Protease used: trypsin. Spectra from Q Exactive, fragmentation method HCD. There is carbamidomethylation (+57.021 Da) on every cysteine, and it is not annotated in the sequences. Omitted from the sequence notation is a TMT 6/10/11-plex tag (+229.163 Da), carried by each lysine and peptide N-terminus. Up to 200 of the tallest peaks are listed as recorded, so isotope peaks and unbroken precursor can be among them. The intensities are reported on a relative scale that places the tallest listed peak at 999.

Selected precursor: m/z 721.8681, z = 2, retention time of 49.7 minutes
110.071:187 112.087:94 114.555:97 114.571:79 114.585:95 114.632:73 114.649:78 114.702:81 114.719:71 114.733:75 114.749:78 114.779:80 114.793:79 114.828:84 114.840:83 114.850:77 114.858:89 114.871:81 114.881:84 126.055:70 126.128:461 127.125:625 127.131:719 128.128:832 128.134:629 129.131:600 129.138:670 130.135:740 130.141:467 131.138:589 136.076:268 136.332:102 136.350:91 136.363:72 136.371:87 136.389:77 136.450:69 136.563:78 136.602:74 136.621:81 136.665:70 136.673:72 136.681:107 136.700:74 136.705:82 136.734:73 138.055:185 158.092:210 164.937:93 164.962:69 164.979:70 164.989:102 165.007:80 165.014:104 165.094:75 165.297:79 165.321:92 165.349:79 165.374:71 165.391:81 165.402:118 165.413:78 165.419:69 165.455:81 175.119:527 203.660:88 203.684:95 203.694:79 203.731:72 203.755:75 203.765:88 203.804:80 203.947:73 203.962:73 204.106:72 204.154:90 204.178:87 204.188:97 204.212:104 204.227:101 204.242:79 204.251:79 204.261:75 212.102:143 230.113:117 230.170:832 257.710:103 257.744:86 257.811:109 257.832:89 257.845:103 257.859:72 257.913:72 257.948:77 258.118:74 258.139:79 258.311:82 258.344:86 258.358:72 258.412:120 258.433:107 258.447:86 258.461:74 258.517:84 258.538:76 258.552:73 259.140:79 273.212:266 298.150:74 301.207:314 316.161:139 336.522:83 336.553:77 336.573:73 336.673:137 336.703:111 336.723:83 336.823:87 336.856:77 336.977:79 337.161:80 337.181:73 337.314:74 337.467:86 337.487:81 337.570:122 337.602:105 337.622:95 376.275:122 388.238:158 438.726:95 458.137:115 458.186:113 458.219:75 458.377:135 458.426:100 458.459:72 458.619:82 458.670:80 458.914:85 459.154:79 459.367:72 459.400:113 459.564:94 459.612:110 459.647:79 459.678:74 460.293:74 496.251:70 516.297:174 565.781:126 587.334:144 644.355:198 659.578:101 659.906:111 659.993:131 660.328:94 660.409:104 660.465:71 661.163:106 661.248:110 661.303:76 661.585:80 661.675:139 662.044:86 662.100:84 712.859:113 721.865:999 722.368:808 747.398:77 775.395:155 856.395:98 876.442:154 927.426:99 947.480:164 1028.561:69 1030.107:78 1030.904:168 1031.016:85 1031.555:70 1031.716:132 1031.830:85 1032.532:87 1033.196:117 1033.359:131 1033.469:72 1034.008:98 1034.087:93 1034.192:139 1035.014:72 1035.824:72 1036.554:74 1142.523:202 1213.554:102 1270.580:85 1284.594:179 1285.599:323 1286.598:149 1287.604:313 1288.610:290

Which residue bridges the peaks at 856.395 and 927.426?
Between the peaks lies a gap of 71.031, matching alanine (A), for which the residue mass is 71.037.

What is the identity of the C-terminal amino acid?
That is arginine (R).

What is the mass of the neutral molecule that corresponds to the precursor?
With 1.00728 as the proton mass, (m/z − 1.00728) × 2 = 1441.722 Da.

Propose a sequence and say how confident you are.
ASQAGMTAYGTR (secure, 99%)

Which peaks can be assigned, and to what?
immonium R-NH3 (112.09); reporter (126.13); reporter (127.13); reporter (127.13); reporter (128.13); reporter (128.13); reporter (129.13); reporter (129.14); reporter (130.14); reporter (130.14); reporter (131.14); immonium Y (136.08); y1-NH3+ (158.09); y1+ (175.12); cleaved tag (230.17); y2-NH3+ (259.14); a1+ (273.21); b1+ (301.21); y3-NH3+ (316.16); b2+ (388.24); y4+ (496.25); b3+ (516.30); b4+ (587.33); b5+ (644.36); parent-H2O++ (712.86); parent++ (721.87); parent++ isotope (722.37); a6+ (747.40); b6+ (775.40); y8+ (856.40); b7+ (876.44); y9+ (927.43); b8+ (947.48); y11+ (1142.52)